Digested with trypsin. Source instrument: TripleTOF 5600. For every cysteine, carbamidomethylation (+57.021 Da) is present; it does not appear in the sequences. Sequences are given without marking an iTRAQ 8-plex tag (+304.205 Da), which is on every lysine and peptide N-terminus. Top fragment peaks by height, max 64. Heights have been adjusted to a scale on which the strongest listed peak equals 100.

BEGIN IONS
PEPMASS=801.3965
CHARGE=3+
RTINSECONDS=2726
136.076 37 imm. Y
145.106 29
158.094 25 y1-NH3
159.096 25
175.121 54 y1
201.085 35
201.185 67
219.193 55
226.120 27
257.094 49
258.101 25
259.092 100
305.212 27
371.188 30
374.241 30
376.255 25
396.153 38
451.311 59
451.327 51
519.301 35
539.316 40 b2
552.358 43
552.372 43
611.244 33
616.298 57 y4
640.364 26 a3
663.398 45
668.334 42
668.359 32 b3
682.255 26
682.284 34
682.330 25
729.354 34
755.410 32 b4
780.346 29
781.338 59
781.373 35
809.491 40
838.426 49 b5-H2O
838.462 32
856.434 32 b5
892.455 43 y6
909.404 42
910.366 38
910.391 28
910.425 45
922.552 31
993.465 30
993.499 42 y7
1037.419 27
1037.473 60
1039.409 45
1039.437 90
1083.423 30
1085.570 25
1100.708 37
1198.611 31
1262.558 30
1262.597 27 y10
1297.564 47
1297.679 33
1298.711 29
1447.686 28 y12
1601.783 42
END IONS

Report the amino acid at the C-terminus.
That is arginine (R).

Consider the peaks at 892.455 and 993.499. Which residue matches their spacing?
Taking the difference yields 101.044, in agreement with threonine (T), residue mass 101.048.

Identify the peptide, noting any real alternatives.
SFESTVGQGPDTYIYMFR
ID confidence: 0.99
Could also be: nothing close

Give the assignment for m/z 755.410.
You are looking at b4 at m/z 755.410, which corresponds to the first 4 residues (SFES), charge 1+.

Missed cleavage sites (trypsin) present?
Missed cleavages: none.

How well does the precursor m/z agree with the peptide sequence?
Calculated m/z 801.3928 implies an error of +4.6 ppm.

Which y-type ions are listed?
y1, y4, y6, y7, y10 and y12.